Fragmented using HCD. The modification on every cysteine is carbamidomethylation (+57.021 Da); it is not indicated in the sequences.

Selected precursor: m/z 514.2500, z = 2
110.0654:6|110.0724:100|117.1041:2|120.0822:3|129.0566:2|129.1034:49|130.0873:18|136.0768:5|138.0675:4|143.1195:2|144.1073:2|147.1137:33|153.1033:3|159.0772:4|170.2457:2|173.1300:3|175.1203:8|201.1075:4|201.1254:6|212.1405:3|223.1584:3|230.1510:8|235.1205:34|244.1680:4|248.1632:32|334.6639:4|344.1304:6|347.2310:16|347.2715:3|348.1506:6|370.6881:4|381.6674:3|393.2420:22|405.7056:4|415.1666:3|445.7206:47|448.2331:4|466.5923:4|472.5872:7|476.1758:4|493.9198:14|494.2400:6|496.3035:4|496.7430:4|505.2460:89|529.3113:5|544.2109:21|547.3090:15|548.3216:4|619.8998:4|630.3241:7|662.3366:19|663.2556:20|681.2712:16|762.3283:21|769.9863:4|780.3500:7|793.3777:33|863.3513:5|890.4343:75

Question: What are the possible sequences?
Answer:
  HPMDAEVTK, near certain

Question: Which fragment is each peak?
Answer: H immonium = 110.0724; y(1)-H2O = 129.1034; y(1)-NH3 = 130.0873; y(1) = 147.1137; VT-CO internal = 173.1300; VT internal = 201.1254; y(2)-H2O = 230.1510; b(2) = 235.1205; y(2) = 248.1632; PMD internal = 344.1304; y(3) = 347.2310; b(3)-H2O = 348.1506; b(7)-H2O++ = 381.6674; PMDA internal = 415.1666; y(8)++ = 445.7206; precursor-H2O++ = 505.2460; PMDAE internal = 544.2109; y(5) = 547.3090; y(6) = 662.3366; b(6)-H2O = 663.2556; b(6) = 681.2712; b(7)-H2O = 762.3283; y(7) = 793.3777; y(8) = 890.4343